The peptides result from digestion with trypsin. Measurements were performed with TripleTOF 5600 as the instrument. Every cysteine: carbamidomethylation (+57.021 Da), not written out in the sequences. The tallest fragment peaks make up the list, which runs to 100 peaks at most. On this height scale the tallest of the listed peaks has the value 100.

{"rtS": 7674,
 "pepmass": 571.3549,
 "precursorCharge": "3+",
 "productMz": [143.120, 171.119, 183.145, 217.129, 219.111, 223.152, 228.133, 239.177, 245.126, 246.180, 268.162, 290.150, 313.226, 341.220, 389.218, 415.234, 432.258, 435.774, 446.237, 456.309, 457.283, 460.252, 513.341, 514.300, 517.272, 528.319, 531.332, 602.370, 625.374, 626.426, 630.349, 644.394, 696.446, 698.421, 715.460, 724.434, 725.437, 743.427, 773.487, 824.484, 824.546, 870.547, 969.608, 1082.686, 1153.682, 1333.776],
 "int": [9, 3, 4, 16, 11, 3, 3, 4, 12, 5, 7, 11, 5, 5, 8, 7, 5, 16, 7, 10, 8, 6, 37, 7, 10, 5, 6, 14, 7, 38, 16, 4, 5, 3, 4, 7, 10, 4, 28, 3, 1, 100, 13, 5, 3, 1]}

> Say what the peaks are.
246.180 y2
513.341 y5
626.426 y6
773.487 y7
870.547 y8
435.774 y8^2+
969.608 y9
1082.686 y10
228.133 b3
341.220 b4
630.349 b7
725.437 b8-H2O
143.120 a2
219.111 FA internal
245.126 PF internal
290.150 FAA internal
389.218 GIFA internal
415.234 PFIG internal

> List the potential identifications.
GLGIFAAIVPFIGPIVK, 99%

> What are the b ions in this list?
b3, b4 and b7.